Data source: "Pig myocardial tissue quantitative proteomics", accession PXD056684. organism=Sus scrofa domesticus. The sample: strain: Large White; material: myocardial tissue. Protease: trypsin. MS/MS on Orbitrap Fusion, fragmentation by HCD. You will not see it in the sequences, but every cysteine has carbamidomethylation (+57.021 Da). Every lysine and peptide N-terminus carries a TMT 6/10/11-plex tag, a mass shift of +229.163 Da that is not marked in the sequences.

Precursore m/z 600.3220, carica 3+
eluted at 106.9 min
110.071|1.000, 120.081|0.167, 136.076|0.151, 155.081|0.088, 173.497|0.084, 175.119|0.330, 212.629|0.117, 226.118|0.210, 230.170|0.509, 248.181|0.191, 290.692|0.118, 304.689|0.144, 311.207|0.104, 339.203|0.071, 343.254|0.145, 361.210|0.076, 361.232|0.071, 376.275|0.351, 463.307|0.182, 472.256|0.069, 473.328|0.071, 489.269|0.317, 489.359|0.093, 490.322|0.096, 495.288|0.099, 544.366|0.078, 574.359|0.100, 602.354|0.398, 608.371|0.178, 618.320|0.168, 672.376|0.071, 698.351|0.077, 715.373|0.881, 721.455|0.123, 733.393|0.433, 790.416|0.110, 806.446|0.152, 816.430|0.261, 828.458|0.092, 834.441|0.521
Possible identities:
#1 MQIMTHLPGAISDR [99%]
Formula: C74[13C]4H132N21[15N]O22S2
Monoisotopic mass: 1797.9433 Da
Explained intensity: 67%
Fragment assignments: 110.071 [imm(H)], 715.373 [y7], 834.441 [b5], 230.170 [tag ion], 733.393 [b4], 602.354 [b3], 175.119 [y1], 489.269 [b2], 816.430 [b5-H2O], 226.118 [int PGA], 618.320 [y6], 806.446 [a5], 574.359 [a3], 828.458 [y8], 155.081 [int PG], 698.351 [y7-NH3], 361.210 [b1], 339.203 [int LPGA]